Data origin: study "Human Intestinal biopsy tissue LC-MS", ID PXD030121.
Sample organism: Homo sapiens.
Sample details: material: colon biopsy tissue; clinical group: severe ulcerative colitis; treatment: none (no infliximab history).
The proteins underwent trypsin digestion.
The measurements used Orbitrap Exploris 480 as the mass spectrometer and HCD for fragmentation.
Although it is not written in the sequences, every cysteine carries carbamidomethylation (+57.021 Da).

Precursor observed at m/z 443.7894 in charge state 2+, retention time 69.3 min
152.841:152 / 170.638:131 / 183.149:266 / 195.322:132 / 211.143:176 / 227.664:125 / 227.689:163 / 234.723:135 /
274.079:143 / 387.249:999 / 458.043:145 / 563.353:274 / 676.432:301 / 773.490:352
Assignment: IPLFLVGK
Certainty: 80%
Peak identities:
183.149 → a2+
211.143 → b2+
387.249 → y7++
563.353 → y5+
676.432 → y6+
773.490 → y7+